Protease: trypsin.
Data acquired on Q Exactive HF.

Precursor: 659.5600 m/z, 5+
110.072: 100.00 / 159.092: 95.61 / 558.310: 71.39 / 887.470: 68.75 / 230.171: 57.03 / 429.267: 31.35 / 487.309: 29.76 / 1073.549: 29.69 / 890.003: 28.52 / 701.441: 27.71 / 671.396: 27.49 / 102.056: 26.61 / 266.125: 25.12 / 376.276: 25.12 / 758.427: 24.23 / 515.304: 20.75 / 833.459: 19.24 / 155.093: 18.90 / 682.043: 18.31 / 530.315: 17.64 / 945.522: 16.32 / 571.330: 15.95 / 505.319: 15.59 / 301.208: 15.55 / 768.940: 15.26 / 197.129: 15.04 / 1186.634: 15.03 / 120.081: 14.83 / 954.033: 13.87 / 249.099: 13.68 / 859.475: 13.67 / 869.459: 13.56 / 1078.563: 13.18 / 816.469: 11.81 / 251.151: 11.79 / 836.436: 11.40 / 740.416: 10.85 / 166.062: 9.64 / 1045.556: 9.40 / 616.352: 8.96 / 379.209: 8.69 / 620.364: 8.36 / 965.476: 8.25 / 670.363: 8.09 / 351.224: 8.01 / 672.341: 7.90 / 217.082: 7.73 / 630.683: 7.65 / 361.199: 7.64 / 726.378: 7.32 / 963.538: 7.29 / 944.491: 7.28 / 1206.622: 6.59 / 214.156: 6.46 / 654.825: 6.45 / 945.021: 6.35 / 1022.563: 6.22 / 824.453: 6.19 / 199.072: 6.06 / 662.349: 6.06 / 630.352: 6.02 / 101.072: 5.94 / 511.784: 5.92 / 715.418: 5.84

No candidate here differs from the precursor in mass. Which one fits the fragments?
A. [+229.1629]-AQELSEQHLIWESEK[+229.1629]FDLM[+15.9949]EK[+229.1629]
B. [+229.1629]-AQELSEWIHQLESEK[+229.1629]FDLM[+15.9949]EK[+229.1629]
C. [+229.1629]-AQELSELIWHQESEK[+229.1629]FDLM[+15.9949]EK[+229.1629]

[+229.1629]-AQELSEWIHQLESEK[+229.1629]FDLM[+15.9949]EK[+229.1629], labeled B.

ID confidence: 0.90
Fragment assignments: 101.072 [imm. Q]; 102.056 [imm. E]; 110.072 [imm. H]; 120.081 [imm. F]; 159.092 [imm. W]; 199.072 [internal SE-H2O]; 217.082 [internal SE]; 230.171 [tag ion]; 251.151 [internal IH]; 266.125 [internal HQ]; 301.208 [b1]; 376.276 [y1]; 379.209 [internal IHQ]; 429.267 [b2]; 487.309 [y2-H2O]; 505.319 [y2]; 530.315 [a3]; 558.310 [b3]; 620.364 [internal K[+229.1629]FD]; 662.349 [b9^2+]; 671.396 [b4]; 701.441 [y4-CH4SO]; 726.378 [b10^2+]; 740.416 [b5-H2O]; 758.427 [b5]; 816.469 [y5-CH4SO]; 859.475 [a6]; 869.459 [b6-H2O]; 887.470 [b6]; 963.538 [y6-CH4SO]; 1045.556 [y13-H2O^2+]; 1073.549 [b7]; 1186.634 [b8]